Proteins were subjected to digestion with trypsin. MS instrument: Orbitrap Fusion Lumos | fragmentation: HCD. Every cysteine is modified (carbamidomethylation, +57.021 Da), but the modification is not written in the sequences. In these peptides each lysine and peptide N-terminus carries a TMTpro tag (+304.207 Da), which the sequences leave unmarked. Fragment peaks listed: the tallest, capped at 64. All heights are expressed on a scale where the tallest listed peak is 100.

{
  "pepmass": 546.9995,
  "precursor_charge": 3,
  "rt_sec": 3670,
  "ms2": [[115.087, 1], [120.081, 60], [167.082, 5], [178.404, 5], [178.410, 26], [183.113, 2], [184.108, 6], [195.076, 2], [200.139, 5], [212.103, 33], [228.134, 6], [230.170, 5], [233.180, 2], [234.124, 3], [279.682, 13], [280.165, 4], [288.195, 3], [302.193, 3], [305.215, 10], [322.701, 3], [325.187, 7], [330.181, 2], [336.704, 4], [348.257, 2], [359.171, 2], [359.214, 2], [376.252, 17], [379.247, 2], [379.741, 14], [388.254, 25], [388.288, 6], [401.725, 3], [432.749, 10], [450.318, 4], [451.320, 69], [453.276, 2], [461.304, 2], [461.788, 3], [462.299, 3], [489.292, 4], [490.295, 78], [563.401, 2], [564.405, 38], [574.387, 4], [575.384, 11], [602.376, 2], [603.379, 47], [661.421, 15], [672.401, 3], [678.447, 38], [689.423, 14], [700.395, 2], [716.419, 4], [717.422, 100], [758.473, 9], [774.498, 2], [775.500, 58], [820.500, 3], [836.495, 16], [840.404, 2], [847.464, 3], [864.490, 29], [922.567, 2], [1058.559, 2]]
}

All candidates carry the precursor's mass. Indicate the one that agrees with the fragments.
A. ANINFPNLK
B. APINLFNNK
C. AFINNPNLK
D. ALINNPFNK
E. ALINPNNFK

Final answer: A, ANINFPNLK. Count of matched b and y ions: 12 for A, 2 for B, 7 for C, 2 for D and 2 for E.

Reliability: 99%
Fragment assignments: b4 at 717.422 | b2 at 490.295 | y1 at 451.320 | imm(F) at 120.081 | y4 at 775.500 | b3 at 603.379 | y2 at 564.405 | y3 at 678.447 | int. PN at 212.103 | b5 at 864.490 | y4++ at 388.254 | b1 at 376.252 | a5 at 836.495 | y3-NH3 at 661.421 | y4-NH3++ at 379.741 | a4 at 689.423 | a3 at 575.384 | cleaved tag at 305.215 | y4-NH3 at 758.473 | int. PNL at 325.187 | int. PN-CO at 184.108 | int. NI at 228.134 | int. NI-CO at 200.139 | b5-NH3 at 847.464 | y5++ at 461.788 | a2 at 462.299 | y5 at 922.567 | b4-NH3 at 700.395 | a1 at 348.257 | int. NFP at 359.171 | b7-NH3 at 1058.559 | y5-NH3++ at 453.276